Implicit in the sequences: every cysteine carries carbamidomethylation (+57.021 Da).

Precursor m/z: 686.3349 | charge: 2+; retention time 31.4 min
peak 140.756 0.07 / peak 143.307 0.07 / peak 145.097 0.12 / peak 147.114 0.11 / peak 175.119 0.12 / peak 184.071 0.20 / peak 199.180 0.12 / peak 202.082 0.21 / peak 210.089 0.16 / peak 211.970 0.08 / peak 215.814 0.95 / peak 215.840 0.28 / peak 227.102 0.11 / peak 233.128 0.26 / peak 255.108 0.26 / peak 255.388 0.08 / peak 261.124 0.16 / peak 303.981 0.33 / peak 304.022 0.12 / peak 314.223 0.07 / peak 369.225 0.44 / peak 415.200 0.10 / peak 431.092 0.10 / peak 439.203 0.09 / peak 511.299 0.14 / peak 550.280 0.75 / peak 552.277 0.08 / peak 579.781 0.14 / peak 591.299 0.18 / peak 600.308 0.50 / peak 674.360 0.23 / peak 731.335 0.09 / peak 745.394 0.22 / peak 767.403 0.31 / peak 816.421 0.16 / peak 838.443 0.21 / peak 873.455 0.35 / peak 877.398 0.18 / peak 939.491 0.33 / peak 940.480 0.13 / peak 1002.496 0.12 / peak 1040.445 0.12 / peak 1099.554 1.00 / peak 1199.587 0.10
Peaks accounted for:
  175.119 y1
  369.225 y3
  511.299 y5
  674.360 y6
  745.394 y7
  873.455 y9
  1002.496 y10
  1099.554 y11
  550.280 y11++
  202.082 b3
  184.071 b3-H2O
  255.108 b4-H2O
  227.102 internal PE
Candidate: GGSAPEGAAYAAPPR
Probability correct: 0.99
Next best: none close
Modifications: none
Chemical formula: C59H90N18O20
Calculated monoisotopic mass: 1370.6579 Da
Explained intensity: 42%
Bond coverage: 9 of 14
Source protein: Catenin delta 2 (CTNND2, A0A3Q1M8I2)
Protein positions: 283-297
Observed mass: 1370.655 Da

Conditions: The sample material stems from Bos taurus. Conditions of this sample: material: hypothalamic arcuate nucleus. Proteins were digested with trypsin. Fragment spectra were generated by HCD and measured on Q Exactive HF.